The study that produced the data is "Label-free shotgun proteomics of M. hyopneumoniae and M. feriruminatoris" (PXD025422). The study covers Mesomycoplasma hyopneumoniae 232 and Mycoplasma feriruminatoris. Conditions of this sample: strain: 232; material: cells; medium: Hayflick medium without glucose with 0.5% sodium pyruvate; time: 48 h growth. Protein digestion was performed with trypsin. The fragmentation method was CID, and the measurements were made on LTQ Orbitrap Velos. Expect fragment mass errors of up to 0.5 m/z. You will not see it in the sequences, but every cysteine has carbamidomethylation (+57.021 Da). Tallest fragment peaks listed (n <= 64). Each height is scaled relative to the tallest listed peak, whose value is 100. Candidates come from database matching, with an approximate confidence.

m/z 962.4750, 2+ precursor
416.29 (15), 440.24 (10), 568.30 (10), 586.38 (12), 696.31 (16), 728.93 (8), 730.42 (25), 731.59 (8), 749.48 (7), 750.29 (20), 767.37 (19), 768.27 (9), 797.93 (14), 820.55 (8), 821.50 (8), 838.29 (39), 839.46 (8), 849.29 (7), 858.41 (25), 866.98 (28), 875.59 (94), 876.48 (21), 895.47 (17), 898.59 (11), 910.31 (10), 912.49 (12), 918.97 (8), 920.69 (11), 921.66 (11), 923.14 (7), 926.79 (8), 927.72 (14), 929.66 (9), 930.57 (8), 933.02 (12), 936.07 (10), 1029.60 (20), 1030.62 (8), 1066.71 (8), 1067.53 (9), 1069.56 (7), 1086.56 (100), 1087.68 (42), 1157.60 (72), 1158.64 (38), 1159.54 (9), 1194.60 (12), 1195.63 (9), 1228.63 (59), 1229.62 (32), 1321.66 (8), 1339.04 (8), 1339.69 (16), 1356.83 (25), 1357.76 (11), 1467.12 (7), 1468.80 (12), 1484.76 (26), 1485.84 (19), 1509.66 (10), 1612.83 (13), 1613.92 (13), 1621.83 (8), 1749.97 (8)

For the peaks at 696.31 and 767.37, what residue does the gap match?
The separation is 71.06, consistent with alanine (A) at residue mass 71.04.

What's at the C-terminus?
R, that is, arginine.

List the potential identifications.
SSHQQQAAGGNQGSGLIQR, confident, 99%

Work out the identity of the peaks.
416.29 y3, 586.38 y5, 730.42 y7, 858.41 y8, 1029.60 y10, 1086.56 y11, 1157.60 y12, 1228.63 y13, 1356.83 y14, 1484.76 y15, 1612.83 y16, 1749.97 y17, 918.97 y18²⁺, 440.24 b4, 568.30 b5, 696.31 b6, 767.37 b7, 838.29 b8, 895.47 b9, 1194.60 b12, 1621.83 b17, 1069.56 y11-NH3, 1339.69 y14-NH3, 797.93 y16-H2O²⁺, 749.48 b7-H2O, 750.29 b7-NH3, 820.55 b8-H2O, 875.59 y17²⁺ or b18²⁺, 731.59 y7 iso1, 768.27 b7 iso1, 839.46 b8 iso1, 1030.62 y10 iso1, 1087.68 y11 iso1, 1158.64 y12 iso1, 1195.63 b12 iso1, 1229.62 y13 iso1, 1357.76 y14 iso1, 1485.84 y15 iso1, 1613.92 y16 iso1

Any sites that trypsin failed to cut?
No, none.

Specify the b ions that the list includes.
b4, b5, b6, b7, b8, b9, b12 and b17.

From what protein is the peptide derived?
Uncharacterized protein (mhp493, Q600G2, Mesomycoplasma hyopneumoniae), residues 1378 to 1396.

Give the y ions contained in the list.
y3, y5, y7, y8, y10, y11, y12, y13, y14, y15, y16, y17 and y18.